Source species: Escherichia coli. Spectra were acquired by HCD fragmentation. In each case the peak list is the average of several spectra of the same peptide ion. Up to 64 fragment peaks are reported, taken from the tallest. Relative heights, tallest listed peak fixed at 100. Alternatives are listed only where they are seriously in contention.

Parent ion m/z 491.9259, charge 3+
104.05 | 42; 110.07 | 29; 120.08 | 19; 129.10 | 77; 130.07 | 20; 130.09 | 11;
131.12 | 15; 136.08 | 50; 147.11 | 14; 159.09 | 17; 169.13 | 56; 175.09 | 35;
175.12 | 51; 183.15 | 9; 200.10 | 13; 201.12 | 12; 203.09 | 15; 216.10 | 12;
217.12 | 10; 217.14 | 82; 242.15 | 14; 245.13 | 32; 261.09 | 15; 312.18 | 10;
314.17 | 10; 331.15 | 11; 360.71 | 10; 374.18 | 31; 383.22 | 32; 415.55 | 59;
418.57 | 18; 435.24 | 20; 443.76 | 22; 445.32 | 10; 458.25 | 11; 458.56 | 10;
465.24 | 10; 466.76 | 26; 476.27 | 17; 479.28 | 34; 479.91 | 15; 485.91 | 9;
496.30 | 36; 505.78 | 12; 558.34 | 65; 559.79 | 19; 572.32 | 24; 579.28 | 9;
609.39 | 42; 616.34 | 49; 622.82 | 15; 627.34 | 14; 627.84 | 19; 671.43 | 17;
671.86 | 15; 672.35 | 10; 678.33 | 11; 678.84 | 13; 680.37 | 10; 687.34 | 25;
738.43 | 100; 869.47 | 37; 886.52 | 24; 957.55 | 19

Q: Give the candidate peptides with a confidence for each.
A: MAQWASQLPKGTR (confidence 99%)

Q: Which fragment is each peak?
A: {"imm(M)": 104.05, "imm(W)": 159.09, "a2": 175.09, "y1": 175.12, "b2": 203.09, "b3": 331.15, "y8^2": 443.76, "y9^2": 479.28, "y5": 558.34, "y10^2": 572.32, "y11-H2O^2": 627.34, "y11-NH3^2": 627.84, "y6": 671.43, "y8": 886.52, "y9": 957.55}